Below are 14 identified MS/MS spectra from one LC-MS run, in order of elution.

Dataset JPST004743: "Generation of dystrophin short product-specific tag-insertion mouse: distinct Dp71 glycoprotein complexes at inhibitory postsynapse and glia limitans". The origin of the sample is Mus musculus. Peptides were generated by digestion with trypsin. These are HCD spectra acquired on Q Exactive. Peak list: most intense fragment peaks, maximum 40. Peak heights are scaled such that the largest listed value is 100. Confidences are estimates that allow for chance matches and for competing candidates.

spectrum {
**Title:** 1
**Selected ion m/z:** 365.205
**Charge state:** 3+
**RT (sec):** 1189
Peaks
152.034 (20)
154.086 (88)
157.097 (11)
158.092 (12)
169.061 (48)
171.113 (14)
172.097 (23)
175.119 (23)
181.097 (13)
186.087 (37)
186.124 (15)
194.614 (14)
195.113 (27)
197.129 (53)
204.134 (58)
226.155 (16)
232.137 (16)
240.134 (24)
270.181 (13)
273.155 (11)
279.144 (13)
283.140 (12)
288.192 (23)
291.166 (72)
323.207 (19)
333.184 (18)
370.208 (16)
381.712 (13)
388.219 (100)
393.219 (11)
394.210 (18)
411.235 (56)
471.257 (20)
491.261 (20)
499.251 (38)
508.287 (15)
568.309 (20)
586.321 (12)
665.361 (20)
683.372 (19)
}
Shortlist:
* GQKPPPTPSGK, 99%
Mods: none; Formula: C48H80N14O15; Intensity explained: 63%; Organism: Mus musculus; Precursor neutral mass: 1092.593 Da; Residues whose order the peaks leave open: G1-Q2, K3-P4, P6-T7, G10-K11
Fragment ions: 158.09 a2 | 169.06 b2-NH3 | 186.09 b2 | 186.12 y2-H2O | 194.61 y4(2+) | 195.11 internal-PP | 204.13 y2 | 226.16 internal-KP | 273.16 y3-H2O | 291.17 y3 | 323.21 internal-KPP | 333.18 y7-H2O(2+) | 370.21 y4-H2O | 381.71 y8-H2O(2+) | 388.22 y4 | 394.21 b4-NH3 | 411.24 b4 | 471.26 y5-H2O | 491.26 b5-NH3 | 508.29 b5 | 568.31 y6-H2O | 586.32 y6 | 665.36 y7-H2O | 683.37 y7

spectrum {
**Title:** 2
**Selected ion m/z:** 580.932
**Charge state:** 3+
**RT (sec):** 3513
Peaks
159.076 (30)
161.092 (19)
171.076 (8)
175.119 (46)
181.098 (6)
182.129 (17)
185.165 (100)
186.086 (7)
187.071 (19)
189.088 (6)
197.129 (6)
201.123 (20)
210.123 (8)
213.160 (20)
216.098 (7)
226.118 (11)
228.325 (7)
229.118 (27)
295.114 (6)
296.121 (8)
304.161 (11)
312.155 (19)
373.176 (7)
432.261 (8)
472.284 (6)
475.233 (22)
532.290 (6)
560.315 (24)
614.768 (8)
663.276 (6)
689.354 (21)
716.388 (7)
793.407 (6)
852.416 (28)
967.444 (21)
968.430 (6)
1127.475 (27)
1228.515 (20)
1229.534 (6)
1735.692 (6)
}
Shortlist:
* VLDANTC[+57.0215]DYEQKER, 99%
Mods: carbamidomethylation on C7; Formula: C71H113N21O28S; Intensity explained: 70%; Organism: Mus musculus; Precursor neutral mass: 1739.774 Da; Residues whose order the peaks leave open: V1-L2, D3-N5
Fragment ions: 159.08 internal-DA-CO | 175.12 y1 | 185.17 a2 | 186.09 internal-AN | 187.07 internal-DA | 201.12 internal-LD-CO | 213.16 b2 | 216.10 internal-NT | 229.12 internal-LD | 304.16 y2 | 432.26 y3 | 560.32 y4 | 614.77 y9(2+) | 663.28 y10-NH3(2+) | 689.35 y5 | 852.42 y6 | 967.44 y7 | 1127.48 y8 | 1228.52 y9

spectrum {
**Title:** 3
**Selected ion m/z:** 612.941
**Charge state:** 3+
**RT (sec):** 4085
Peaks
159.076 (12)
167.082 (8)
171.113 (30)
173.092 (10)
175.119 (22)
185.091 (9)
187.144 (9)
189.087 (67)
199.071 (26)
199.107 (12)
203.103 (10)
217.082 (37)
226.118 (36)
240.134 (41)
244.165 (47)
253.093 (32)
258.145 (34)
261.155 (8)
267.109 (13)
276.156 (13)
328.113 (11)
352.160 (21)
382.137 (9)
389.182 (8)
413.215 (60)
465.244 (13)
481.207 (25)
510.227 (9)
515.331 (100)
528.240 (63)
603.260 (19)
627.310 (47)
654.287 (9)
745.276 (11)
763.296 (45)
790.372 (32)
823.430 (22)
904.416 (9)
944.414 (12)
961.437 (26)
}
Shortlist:
* DTEKEC[+57.0215]IGNYVDHEK, 99%
Mods: carbamidomethylation on C6; Formula: C76H117N21O30S; Intensity explained: 63%; Organism: Mus musculus; Precursor neutral mass: 1835.801 Da; Residues whose order the peaks leave open: D1-T2, E3-E5, E14-K15
Fragment ions: 171.11 internal-IG | 189.09 a2 | 199.07 b2-H2O | 217.08 b2 | 253.09 internal-DH | 258.15 y2-H2O | 267.11 internal-HE | 276.16 y2 | 328.11 b3-H2O | 352.16 internal-VDH | 382.14 internal-DHE | 413.22 y3 | 481.21 internal-VDHE | 510.23 y4-H2O | 528.24 y4 | 603.26 b5 | 627.31 y5 | 745.28 b6-H2O | 763.30 b6 | 790.37 y6 | 904.42 y7 | 944.41 y8-NH3 | 961.44 y8

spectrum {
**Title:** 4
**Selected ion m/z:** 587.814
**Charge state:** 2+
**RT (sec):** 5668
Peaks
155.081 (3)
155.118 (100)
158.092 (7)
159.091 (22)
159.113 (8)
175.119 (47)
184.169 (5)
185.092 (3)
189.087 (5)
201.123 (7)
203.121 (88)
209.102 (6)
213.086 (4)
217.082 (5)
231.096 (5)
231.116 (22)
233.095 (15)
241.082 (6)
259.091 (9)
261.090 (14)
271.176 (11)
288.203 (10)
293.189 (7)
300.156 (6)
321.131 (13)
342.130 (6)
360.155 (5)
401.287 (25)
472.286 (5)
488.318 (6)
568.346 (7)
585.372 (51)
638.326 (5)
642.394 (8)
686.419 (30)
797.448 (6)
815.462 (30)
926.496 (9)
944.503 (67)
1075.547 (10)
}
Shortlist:
* VMEETPSILR, 99%
Mods: none; Formula: C50H87N13O17S; Intensity explained: 72%; Organism: Mus musculus; Precursor neutral mass: 1173.613 Da; Residues whose order the peaks leave open: none
Fragment ions: 158.09 y1-NH3 | 175.12 y1 | 185.09 internal-PS | 201.12 internal-SI | 203.12 a2 | 213.09 internal-ET-H2O | 231.10 internal-ET | 231.12 b2 | 233.10 internal-ME-CO | 241.08 internal-EE-H2O | 259.09 internal-EE | 261.09 internal-ME | 271.18 y2-NH3 | 288.20 y2 | 293.19 y5(2+) | 360.16 b3 | 401.29 y3 | 488.32 y4 | 568.35 y5-NH3 | 585.37 y5 | 686.42 y6 | 797.45 y7-H2O | 815.46 y7 | 926.50 y8-H2O | 944.50 y8 | 1075.55 y9

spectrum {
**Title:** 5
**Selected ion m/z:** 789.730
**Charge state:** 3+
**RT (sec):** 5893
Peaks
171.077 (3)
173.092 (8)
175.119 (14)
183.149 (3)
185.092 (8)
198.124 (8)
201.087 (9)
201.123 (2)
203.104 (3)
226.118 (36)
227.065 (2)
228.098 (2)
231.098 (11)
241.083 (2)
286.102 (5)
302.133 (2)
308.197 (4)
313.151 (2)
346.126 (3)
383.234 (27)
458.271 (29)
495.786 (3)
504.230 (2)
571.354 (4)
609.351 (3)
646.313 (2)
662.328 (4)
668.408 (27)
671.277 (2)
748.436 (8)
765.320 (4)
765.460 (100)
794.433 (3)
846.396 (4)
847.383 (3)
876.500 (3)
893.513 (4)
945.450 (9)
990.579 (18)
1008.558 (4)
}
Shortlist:
* AETTEKDAVTEDSPQPPLPSVR, 99%
Mods: none; Formula: C100H163N27O39; Intensity explained: 88%; Precursor neutral mass: 2366.168 Da; Residues whose order the peaks leave open: A1-E2, T4-V9, T10-S13, P19-V21
Fragment ions: 173.09 a2 | 175.12 y1 | 185.09 internal-SP | 198.12 internal-PQ-CO | 201.09 b2 | 201.12 internal-VT | 203.10 internal-TT | 226.12 internal-PQ | 231.10 internal-ET | 302.13 b3 | 308.20 internal-PPL | 313.15 internal-SPQ | 346.13 internal-TED | 383.23 y7(2+) | 458.27 y4 | 495.79 y9(2+) | 571.35 y5 | 668.41 y6 | 748.44 y7-NH3 | 765.46 y7 | 876.50 y8-NH3 | 893.51 y8 | 945.45 b9 | 990.58 y9

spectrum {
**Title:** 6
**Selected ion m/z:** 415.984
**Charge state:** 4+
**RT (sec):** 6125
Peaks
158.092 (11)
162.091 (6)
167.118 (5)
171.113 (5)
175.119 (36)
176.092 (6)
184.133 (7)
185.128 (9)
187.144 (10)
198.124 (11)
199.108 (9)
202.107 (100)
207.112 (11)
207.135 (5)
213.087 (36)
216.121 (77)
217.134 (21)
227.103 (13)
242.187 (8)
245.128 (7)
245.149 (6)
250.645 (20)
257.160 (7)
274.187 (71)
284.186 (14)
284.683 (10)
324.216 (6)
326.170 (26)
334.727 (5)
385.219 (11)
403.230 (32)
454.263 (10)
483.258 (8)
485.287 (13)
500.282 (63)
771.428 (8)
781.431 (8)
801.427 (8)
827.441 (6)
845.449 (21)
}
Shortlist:
* FSKPDLKPFTPEVR, 90%
Mods: none; Formula: C78H121N19O21; Intensity explained: 45%; Organism: Mus musculus; Precursor neutral mass: 1659.907 Da; Residues whose order the peaks leave open: F1-K7, P8-T10
Fragment ions: 158.09 y1-NH3 | 175.12 y1 | 207.11 a2 | 250.65 y4(2+) | 257.16 y2-NH3 | 274.19 y2 | 326.17 internal-PDL | 385.22 y3-H2O | 403.23 y3 | 454.26 internal-KPDL | 483.26 y4-NH3 | 500.28 y4 | 827.44 y7-H2O | 845.45 y7

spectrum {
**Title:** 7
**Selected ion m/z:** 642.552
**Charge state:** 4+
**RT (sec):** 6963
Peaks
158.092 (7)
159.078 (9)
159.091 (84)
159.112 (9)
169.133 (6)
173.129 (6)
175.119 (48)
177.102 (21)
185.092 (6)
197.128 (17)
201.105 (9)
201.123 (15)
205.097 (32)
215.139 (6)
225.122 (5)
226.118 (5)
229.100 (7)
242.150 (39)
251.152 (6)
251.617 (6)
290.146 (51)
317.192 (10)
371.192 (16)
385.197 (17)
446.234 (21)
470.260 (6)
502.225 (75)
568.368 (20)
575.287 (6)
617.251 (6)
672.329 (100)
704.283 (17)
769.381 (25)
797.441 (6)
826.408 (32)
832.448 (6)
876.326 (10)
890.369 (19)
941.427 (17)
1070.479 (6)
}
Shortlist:
* FGSADNIAHLKDPMEDGPPEEAAR, 90%
Mods: none; Formula: C109H167N31O39S; Intensity explained: 46%; Organism: Mus musculus; Precursor neutral mass: 2566.179 Da; Residues whose order the peaks leave open: F1-G2, S3-M14
Fragment ions: 158.09 y1-NH3 | 159.08 internal-SA | 175.12 y1 | 177.10 a2 | 201.11 internal-PM-CO | 205.10 b2 | 229.10 internal-PM | 251.15 internal-HL | 317.19 y3 | 385.20 y7(2+) | 446.23 y4 | 575.29 y5 | 672.33 y6 | 769.38 y7 | 826.41 y8 | 941.43 y9 | 1070.48 y10

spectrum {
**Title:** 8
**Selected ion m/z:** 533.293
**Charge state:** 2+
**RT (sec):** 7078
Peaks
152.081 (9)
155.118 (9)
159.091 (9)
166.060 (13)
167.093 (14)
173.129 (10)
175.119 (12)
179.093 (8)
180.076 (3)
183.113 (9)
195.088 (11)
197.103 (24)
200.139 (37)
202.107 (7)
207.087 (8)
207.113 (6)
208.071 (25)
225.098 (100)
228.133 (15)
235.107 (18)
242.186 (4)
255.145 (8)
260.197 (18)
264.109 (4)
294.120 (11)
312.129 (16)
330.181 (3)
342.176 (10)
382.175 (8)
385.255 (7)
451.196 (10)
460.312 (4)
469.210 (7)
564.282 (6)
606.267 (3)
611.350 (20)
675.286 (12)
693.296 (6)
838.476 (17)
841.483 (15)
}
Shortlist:
* SHSFFSLLK, 99%
Mods: none; Formula: C51H76N12O13; Intensity explained: 49%; Organism: Mus musculus; Precursor neutral mass: 1064.571 Da; Residues whose order the peaks leave open: S1-H2, L8-K9
Fragment ions: 197.10 a2 | 207.09 b2-H2O | 207.11 internal-SF-CO | 225.10 b2 | 235.11 internal-SF | 242.19 y2-H2O | 260.20 y2 | 294.12 b3-H2O | 312.13 b3 | 382.18 internal-SFF | 460.31 y4 | 469.21 internal-SFFS | 606.27 b5 | 675.29 b6-H2O | 693.30 b6 | 841.48 y7
Probably mixed in: NINLPEIPR, 2+, precursor 533.31. Ions: 175.12 y1 | 228.13 b2 | 342.18 b3 | 385.26 y3 | 611.35 y5 | 838.48 y7

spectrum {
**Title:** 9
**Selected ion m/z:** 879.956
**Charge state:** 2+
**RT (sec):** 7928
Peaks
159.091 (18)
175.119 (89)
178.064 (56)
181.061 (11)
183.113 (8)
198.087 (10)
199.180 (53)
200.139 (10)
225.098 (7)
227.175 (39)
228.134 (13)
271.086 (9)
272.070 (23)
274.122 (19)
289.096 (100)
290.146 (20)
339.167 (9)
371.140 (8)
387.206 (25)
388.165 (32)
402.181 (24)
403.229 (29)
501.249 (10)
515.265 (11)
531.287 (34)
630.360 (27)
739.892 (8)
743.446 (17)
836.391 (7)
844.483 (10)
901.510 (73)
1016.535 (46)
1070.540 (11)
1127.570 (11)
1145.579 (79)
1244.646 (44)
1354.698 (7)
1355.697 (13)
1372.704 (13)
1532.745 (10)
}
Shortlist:
* ILC[+57.0215]QVEDGTIVQLDR, 99%
Mods: carbamidomethylation on C3; Formula: C74H127N21O26S; Intensity explained: 81%; Organism: Mus musculus; Precursor neutral mass: 1757.897 Da; Residues whose order the peaks leave open: none
Fragment ions: 175.12 y1 | 199.18 a2 | 200.14 internal-QV-CO | 227.18 b2 | 228.13 internal-QV | 274.12 internal-LC[+57.0215] | 289.10 internal-C[+57.0215]Q | 290.15 y2 | 387.21 b3 | 388.17 internal-C[+57.0215]QV | 402.18 internal-LC[+57.0215]Q | 403.23 y3 | 501.25 internal-LC[+57.0215]QV | 515.27 b4 | 531.29 y4 | 630.36 y5 | 743.45 y6 | 844.48 y7 | 901.51 y8 | 1016.54 y9 | 1127.57 y10-H2O | 1145.58 y10 | 1244.65 y11 | 1354.70 y12-H2O | 1372.70 y12 | 1532.75 y13

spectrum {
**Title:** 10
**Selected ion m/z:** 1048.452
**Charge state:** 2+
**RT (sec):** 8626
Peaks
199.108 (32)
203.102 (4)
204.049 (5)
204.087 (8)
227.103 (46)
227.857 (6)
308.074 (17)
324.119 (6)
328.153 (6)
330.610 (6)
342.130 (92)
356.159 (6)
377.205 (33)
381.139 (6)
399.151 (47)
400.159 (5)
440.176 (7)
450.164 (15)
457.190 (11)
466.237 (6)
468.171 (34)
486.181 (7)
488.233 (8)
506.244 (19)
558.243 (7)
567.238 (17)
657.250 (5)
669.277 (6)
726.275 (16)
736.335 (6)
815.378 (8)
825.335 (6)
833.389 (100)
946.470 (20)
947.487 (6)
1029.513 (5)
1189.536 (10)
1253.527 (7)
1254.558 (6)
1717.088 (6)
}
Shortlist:
* [-17.0265]-QFPEDGSVC[+57.0215]M[+15.9949]LPTEETEK, 90%
Mods: cyclisation to pyroglutamate on the N-terminus, carbamidomethylation on C9 and oxidation on M10; Formula: C88H134N20O35S2; Intensity explained: 83%; Organism: Mus musculus; Precursor neutral mass: 2094.889 Da; Residues whose order the peaks leave open: Q1-P3, E4-G6, S7-V8, C9-M10, T13-E14, T16-K18
Fragment ions: 199.11 internal-PT | 227.10 internal-PE | 308.07 internal-C[+57.0215]M[+15.9949] | 324.12 internal-PED-H2O | 342.13 internal-PED | 356.16 b3 | 377.21 y3 | 399.15 internal-PEDG | 457.19 internal-PTEE | 468.17 b4-NH3 | 486.18 internal-PEDGS | 488.23 y4-H2O | 506.24 y4 | 558.24 internal-PTEET | 657.25 b6 | 726.28 b7-H2O | 736.34 y6 | 815.38 y7-H2O | 825.34 b8-H2O | 833.39 y7 | 946.47 y8 | 1029.51 y9-CH4SO | 1189.54 y10-CH4SO | 1253.53 y10

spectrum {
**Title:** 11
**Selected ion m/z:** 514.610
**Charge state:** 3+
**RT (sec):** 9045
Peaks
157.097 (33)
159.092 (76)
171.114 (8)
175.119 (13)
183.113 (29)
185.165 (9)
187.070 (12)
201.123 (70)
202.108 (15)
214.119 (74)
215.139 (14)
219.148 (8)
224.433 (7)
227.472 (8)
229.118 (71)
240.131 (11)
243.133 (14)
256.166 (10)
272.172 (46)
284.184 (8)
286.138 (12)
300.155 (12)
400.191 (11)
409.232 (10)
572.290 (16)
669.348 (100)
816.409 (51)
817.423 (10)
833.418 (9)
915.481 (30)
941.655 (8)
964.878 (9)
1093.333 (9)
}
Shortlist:
* LDLEGVVFPYHPR, 99%
Mods: none; Formula: C73H108N18O19; Intensity explained: 64%; Organism: Mus musculus; Precursor neutral mass: 1540.808 Da; Residues whose order the peaks leave open: L1-D2, L3-V6
Fragment ions: 157.10 internal-GV | 175.12 y1 | 187.07 internal-EG | 201.12 a2 | 215.14 internal-LE-CO | 229.12 b2 | 243.13 internal-LE | 256.17 internal-GVV | 272.17 y2 | 286.14 internal-EGV | 300.16 internal-LEG | 400.19 y6-NH3(2+) | 409.23 y3 | 572.29 y4 | 669.35 y5 | 816.41 y6 | 915.48 y7

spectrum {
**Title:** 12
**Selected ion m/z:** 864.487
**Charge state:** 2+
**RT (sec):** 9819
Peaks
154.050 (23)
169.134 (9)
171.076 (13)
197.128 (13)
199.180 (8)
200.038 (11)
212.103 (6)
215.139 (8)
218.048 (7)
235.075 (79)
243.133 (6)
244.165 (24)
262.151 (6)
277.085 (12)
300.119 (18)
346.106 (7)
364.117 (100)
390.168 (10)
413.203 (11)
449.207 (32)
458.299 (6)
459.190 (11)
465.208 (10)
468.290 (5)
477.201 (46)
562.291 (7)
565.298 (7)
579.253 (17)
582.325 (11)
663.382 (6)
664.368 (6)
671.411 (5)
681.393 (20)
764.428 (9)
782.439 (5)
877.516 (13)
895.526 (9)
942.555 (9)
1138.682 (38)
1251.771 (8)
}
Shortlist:
* SM[+15.9949]EILPVGTLNVTLPK, 99%
Mods: oxidation on M2; Formula: C77H134N18O24S; Intensity explained: 73%; Organism: Mus musculus; Precursor neutral mass: 1726.959 Da; Residues whose order the peaks leave open: S1-M2, P6-V7, G8-L10, N11-V12, T13-L14, P15-K16
Fragment ions: 169.13 internal-PV-CO | 171.08 b2-CH4SO | 197.13 internal-PV | 215.14 internal-TL | 235.08 b2 | 243.13 internal-EI | 244.17 y2 | 277.09 internal-M[+15.9949]E | 300.12 b3-CH4SO | 346.11 b3-H2O | 364.12 b3 | 390.17 internal-M[+15.9949]EI | 413.20 b4-CH4SO | 449.21 a4 | 458.30 y4 | 459.19 b4-H2O | 477.20 b4 | 582.33 internal-PVGTLN | 671.41 y6 | 942.56 y9 | 1138.68 y11 | 1251.77 y12

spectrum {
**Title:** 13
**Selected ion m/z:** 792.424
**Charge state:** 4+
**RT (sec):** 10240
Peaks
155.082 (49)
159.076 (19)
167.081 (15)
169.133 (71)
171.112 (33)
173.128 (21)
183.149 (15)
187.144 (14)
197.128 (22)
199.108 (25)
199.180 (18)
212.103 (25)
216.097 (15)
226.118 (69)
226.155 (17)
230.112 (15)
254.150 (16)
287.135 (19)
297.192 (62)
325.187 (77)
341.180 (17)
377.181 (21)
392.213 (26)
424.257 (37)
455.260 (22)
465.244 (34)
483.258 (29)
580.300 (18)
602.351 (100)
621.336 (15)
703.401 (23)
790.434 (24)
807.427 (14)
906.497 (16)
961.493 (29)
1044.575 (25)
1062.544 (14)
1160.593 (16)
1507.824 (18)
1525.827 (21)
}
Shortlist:
* ASAGPVPGAVVIAEGLHPSLPSPTGNSTPLGTSK, 90%
Mods: none; Formula: C139H228N38O46; Intensity explained: 56%; Organism: Mus musculus; Precursor neutral mass: 3165.667 Da; Residues whose order the peaks leave open: A1-S2, P5-V6, G8-V10, I12-P23, G25-N26, P29-L30, G31-K34
Fragment ions: 159.08 b2 | 212.10 b3-H2O | 216.10 internal-SAG | 226.12 internal-AGP | 230.11 b3 | 254.15 internal-GPV | 287.14 b4 | 325.19 internal-AGPV | 392.21 y4 | 424.26 internal-PGAVV | 455.26 a6 | 465.24 b6-H2O | 483.26 b6 | 580.30 b7 | 602.35 y6 | 703.40 y7 | 790.43 y8 | 807.43 b10 | 906.50 b11 | 961.49 y10 | 1062.54 y11

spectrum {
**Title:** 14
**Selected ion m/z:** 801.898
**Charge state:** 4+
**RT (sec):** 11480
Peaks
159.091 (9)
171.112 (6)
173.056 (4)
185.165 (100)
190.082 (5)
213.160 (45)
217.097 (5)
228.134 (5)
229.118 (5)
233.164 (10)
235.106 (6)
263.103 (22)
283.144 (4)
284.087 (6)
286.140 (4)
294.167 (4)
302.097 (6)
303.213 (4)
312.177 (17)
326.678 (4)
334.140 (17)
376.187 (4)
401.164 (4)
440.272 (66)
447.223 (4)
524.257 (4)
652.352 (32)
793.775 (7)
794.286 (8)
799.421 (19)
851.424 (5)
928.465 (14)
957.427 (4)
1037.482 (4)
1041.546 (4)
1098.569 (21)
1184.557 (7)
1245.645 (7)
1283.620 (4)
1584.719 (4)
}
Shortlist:
* VLFDAVC[+57.0215]NHLNLVEGDYFGLEFPDHRK, 90%
Mods: carbamidomethylation on C7; Formula: C146H214N38O42S; Intensity explained: 82%; Organism: Mus musculus; Precursor neutral mass: 3203.563 Da; Residues whose order the peaks leave open: V1-L2, F3-N11, L12-Y17, P23-D24, R26-K27
Fragment ions: 171.11 internal-AV | 173.06 internal-GD | 185.17 a2 | 213.16 b2 | 228.13 internal-LN | 229.12 internal-VE | 235.11 internal-FD-CO | 263.10 internal-FD | 284.09 internal-EGD-H2O | 286.14 internal-DAV | 294.17 internal-HR | 302.10 internal-EGD | 303.21 y2 | 326.68 y5(2+) | 334.14 internal-FDA | 376.19 internal-LFD | 401.16 internal-VEGD | 440.27 y3 | 447.22 internal-LFDA | 652.35 y5 | 799.42 y6 | 928.47 y7 | 1041.55 y8 | 1098.57 y9 | 1245.65 y10 | 1283.62 b11